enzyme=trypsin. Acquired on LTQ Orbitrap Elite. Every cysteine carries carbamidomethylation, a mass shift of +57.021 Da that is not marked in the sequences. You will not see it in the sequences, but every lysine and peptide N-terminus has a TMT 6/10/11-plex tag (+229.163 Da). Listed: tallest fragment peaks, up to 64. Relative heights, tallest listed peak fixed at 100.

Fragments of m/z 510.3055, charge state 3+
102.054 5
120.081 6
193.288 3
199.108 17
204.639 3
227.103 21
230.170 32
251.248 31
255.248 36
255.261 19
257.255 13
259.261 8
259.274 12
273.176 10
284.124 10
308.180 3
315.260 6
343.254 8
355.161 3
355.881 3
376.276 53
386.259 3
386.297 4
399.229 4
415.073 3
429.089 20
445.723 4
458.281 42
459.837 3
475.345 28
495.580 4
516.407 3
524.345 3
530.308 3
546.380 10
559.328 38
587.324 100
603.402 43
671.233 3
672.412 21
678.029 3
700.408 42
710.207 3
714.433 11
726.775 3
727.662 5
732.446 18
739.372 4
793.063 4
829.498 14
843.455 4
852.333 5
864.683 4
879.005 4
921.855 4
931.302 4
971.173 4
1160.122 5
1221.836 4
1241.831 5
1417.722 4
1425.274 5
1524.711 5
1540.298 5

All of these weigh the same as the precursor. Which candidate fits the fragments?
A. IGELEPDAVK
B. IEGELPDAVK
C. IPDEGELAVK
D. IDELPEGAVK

Option D, IDELPEGAVK. Matched b and y ions by option: 4 for A, 4 for B, 4 for C and 10 for D.

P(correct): 99%
Peak assignments: 102.054: imm E; 199.108: PE-CO internal; 227.103: PE internal; 230.170: whole tag; 284.124: PEG internal; 315.260: a1; 343.254: b1; 355.161: PEGA internal; 376.276: y1; 458.281: b2; 475.345: y2; 546.380: y3; 559.328: a3; 587.324: b3; 603.402: y4; 672.412: a4; 700.408: b4; 714.433: y5-H2O; 732.446: y5; 829.498: y6